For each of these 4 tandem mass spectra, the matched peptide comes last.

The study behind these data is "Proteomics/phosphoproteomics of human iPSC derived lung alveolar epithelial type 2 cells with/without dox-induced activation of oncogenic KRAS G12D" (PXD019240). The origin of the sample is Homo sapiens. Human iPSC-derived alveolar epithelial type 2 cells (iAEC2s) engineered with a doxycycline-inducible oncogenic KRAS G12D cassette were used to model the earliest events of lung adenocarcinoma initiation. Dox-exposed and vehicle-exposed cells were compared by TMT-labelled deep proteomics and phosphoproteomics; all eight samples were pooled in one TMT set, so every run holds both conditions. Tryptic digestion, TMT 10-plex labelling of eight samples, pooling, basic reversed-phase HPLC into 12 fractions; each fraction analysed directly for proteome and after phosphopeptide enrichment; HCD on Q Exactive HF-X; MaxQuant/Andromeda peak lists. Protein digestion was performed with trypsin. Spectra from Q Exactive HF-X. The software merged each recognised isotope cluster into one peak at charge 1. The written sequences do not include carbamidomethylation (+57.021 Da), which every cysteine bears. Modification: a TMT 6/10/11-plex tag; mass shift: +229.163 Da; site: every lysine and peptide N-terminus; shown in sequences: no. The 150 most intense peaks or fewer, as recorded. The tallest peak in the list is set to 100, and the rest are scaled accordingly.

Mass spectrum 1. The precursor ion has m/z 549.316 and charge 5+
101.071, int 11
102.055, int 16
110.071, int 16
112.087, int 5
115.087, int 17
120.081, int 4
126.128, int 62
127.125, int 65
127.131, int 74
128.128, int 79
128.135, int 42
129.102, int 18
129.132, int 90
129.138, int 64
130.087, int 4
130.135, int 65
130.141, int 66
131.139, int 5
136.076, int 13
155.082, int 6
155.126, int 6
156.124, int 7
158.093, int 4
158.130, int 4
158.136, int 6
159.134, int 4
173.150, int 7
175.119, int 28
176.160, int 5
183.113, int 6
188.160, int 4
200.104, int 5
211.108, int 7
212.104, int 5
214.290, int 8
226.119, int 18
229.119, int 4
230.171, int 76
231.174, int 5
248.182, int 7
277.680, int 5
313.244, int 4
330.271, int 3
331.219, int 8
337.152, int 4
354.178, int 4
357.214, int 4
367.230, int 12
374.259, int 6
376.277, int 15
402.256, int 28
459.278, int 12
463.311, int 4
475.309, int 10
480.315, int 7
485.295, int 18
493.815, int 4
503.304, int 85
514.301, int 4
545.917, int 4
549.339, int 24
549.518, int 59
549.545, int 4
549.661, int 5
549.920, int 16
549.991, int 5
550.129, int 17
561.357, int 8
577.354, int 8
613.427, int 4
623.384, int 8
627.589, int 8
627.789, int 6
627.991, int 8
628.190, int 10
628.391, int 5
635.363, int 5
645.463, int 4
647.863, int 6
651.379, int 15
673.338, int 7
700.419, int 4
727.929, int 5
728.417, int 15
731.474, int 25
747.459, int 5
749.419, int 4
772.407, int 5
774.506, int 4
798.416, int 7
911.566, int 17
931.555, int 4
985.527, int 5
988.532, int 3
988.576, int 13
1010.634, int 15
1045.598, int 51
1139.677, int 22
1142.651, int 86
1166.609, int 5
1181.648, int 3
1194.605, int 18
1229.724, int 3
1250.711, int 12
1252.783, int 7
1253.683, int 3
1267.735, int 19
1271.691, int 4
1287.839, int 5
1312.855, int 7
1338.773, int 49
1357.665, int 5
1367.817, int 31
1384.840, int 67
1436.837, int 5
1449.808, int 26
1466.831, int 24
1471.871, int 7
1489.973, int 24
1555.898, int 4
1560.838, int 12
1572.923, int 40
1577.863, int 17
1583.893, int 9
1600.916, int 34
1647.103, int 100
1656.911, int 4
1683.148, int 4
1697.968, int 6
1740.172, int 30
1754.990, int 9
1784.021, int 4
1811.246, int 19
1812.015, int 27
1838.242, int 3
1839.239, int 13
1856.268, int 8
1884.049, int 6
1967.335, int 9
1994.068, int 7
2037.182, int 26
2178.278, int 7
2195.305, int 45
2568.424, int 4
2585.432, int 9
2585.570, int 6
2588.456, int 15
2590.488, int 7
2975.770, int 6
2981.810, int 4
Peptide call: HLLRPRPGLDSEPGGAEAGKAR
Confidence in the match: secure, 99%
Other possibilities: -
Matched intensity: 49%
Ion assignments:
ion	m/z
imm. E	102.055
imm. H	110.071
imm. R-NH3	112.087
reporter ion	126.128
reporter ion	127.125
reporter ion	127.131
reporter ion	128.128
reporter ion	128.135
reporter ion	129.132
reporter ion	129.138
reporter ion	130.135
reporter ion	130.141
reporter ion	131.139
y1-NH3	158.093
y1	175.119
PGG internal	212.104
whole tag	230.171
whole tag 13C	231.174
b1	367.230
b2	480.315
y9-H2O(2+)	514.301
p-NH3(5+)	545.917
b11-NH3(2+)	727.929
y5	731.474
y7	931.555
y18-H2O(2+)	988.532
y8	988.576
y9	1045.598
y10	1142.651
b9-NH3	1252.783
y11-H2O	1253.683
y11	1271.691
b10-NH3	1367.817
b10	1384.840
b11	1471.871
a12	1572.923
b12-NH3	1583.893
b12	1600.916
b13	1697.968
b14	1754.990
a15	1784.021
b15	1812.015
y18	1994.068

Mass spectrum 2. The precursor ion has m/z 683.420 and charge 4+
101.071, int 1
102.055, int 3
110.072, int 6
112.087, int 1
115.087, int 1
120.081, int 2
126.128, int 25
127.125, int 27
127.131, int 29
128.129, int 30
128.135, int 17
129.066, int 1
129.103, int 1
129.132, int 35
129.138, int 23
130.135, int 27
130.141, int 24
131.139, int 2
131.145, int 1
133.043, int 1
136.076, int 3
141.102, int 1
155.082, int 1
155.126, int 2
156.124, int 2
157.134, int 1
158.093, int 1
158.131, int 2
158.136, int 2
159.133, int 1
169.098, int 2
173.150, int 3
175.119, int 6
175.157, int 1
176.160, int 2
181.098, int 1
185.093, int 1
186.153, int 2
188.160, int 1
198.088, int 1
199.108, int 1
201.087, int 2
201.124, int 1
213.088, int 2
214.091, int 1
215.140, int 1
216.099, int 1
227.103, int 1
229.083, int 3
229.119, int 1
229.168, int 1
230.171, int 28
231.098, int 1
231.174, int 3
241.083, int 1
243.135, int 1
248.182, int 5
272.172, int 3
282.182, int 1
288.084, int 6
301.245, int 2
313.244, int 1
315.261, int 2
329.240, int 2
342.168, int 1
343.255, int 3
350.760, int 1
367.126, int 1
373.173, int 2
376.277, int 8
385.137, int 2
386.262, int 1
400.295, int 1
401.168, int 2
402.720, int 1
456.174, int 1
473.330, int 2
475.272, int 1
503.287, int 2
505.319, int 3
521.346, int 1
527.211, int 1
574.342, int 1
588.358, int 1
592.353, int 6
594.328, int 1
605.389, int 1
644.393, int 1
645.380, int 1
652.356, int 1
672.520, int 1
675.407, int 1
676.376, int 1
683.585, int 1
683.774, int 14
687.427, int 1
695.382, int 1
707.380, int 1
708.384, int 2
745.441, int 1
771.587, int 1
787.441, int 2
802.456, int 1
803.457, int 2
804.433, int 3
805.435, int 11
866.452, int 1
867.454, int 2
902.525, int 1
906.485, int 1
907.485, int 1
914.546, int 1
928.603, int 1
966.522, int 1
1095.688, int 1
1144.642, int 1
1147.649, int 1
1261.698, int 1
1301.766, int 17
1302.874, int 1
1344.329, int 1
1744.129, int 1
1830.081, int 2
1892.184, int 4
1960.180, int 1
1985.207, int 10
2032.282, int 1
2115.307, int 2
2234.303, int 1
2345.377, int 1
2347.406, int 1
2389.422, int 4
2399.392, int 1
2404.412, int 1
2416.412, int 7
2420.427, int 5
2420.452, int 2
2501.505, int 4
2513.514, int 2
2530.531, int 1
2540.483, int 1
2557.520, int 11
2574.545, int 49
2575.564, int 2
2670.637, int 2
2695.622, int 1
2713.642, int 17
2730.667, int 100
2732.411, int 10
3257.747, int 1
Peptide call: LCIGNITNKKGGASKPR
Confidence in the match: probable, 90%
Other possibilities: -
Matched intensity: 54%
Ion assignments:
ion	m/z
imm. R-NH3	112.087
reporter ion	126.128
reporter ion	127.125
reporter ion	127.131
reporter ion	128.129
reporter ion	128.135
reporter ion	129.132
reporter ion	129.138
reporter ion	130.135
reporter ion	130.141
reporter ion	131.139
reporter ion	131.145
imm. C(cam)	133.043
y1-NH3	158.093
y1	175.119
whole tag	230.171
whole tag 13C	231.174
y2	272.172
y6(3+)	282.182
a1	315.261
b1	343.255
b2	503.287
b5	787.441
y14	2115.307
p	2730.667

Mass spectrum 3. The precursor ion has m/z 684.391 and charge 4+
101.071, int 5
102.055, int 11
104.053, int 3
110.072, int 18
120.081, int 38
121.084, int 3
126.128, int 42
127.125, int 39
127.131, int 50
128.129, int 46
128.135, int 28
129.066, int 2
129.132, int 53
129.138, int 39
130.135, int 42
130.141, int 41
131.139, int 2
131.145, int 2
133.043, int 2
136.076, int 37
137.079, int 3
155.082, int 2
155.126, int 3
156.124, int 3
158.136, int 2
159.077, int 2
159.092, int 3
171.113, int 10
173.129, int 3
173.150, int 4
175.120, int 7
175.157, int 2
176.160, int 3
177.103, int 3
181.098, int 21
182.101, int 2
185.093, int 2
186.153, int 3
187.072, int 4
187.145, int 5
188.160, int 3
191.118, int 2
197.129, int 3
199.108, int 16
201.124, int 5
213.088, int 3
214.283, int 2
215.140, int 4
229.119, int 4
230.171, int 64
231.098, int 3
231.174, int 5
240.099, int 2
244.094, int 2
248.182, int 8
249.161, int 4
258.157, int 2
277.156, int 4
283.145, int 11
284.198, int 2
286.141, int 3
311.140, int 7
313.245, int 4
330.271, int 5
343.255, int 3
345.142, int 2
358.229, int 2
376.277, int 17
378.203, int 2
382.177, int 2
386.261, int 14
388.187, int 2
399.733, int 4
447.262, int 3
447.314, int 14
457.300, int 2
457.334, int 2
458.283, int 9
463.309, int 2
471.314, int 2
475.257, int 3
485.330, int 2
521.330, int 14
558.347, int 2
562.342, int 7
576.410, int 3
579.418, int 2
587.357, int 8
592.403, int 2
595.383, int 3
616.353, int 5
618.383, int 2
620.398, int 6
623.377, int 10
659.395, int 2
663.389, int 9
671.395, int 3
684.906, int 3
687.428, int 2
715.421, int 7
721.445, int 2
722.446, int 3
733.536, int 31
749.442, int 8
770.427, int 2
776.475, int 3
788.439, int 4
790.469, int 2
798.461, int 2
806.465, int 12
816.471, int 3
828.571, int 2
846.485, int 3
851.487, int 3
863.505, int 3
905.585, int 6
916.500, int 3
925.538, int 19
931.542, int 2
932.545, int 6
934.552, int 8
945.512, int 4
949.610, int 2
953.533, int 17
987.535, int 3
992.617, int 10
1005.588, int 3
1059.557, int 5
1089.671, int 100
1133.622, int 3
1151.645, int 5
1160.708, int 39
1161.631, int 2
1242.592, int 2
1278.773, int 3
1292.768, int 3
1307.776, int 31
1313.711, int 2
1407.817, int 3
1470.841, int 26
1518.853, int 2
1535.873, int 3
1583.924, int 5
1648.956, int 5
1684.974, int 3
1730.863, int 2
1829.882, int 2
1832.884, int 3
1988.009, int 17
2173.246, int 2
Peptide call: QLSTEQAVLQESLEKESK
Confidence in the match: probable, 90%
Other possibilities: -
Matched intensity: 39%
Ion assignments:
ion	m/z
imm. Q	101.071
imm. E	102.055
reporter ion	126.128
reporter ion	127.125
reporter ion	127.131
reporter ion	128.129
reporter ion	128.135
reporter ion	129.132
reporter ion	129.138
reporter ion	130.135
reporter ion	130.141
reporter ion	131.139
reporter ion	131.145
whole tag	230.171
whole tag 13C	231.174
b1	358.229
y1	376.277
y2	463.309
b2	471.314
b3	558.347
b4	659.395
b5-H2O	770.427
b5	788.439
y10-NH3(2+)	816.471
b6	916.500
y4	949.610
b7	987.535
y7	1278.773
y8	1407.817
y9-NH3	1518.853
y9	1535.873
y10	1648.956

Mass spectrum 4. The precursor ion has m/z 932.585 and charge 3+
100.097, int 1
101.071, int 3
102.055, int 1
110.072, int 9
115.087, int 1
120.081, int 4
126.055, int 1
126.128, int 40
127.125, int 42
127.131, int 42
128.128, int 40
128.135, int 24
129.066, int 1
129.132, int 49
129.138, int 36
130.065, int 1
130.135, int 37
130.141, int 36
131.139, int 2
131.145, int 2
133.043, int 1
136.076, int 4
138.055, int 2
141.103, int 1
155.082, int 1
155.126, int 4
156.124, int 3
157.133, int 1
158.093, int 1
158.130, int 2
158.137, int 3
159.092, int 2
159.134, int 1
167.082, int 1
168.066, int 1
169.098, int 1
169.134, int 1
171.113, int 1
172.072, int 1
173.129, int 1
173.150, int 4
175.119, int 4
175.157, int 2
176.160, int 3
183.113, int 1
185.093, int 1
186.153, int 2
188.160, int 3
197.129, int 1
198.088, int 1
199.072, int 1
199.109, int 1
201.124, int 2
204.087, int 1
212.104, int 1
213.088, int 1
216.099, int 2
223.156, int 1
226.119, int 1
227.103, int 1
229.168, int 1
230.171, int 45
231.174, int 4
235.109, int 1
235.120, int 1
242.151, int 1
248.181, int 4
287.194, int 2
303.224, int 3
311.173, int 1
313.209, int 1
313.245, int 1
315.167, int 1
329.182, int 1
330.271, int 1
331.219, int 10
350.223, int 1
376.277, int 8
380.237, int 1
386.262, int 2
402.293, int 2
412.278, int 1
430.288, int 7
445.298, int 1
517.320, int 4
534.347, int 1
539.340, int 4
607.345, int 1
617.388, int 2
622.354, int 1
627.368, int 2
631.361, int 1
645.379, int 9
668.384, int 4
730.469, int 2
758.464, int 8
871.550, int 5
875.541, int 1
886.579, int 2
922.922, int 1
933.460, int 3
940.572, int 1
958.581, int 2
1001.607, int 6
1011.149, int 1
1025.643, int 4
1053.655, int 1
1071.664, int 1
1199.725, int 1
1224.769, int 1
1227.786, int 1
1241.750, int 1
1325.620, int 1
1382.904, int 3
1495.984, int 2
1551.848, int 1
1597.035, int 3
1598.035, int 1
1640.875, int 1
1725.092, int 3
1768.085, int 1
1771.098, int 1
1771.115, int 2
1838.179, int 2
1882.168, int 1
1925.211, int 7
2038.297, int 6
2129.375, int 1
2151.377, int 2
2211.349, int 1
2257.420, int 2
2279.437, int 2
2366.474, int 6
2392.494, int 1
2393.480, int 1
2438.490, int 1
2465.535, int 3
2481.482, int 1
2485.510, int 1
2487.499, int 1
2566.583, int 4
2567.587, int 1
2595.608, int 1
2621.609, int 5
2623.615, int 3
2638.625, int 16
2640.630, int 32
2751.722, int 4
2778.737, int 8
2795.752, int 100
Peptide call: TVSQIISLQTLKKEYK
Confidence in the match: secure, 99%
Other possibilities: -
Matched intensity: 77%
Ion assignments:
ion	m/z
imm. Q	101.071
imm. E	102.055
reporter ion	126.128
reporter ion	127.125
reporter ion	127.131
reporter ion	128.128
reporter ion	128.135
reporter ion	129.132
reporter ion	129.138
reporter ion	130.135
reporter ion	130.141
reporter ion	131.139
reporter ion	131.145
imm. Y	136.076
whole tag	230.171
whole tag 13C	231.174
a1	303.224
SQI-H2O internal	311.173
VSQ internal	315.167
SQI internal	329.182
b1	331.219
y1	376.277
a2	402.293
b2-H2O	412.278
b2	430.288
b3	517.320
y2	539.340
a4	617.388
b4-H2O	627.368
b4	645.379
y3	668.384
a5	730.469
b5	758.464
b6	871.550
b7-H2O	940.572
b7	958.581
y4	1025.643
b8-H2O	1053.655
b8	1071.664
b9	1199.725
y15-NH3(2+)	1224.769
y5	1382.904
y6	1495.984
y7	1597.035
y7 13C	1598.035
y8	1725.092
b12	1771.115
y9	1838.179
y10	1925.211
y11	2038.297
y12	2151.377
b14	2257.420
y13	2279.437
y14	2366.474
y15	2465.535
p	2795.752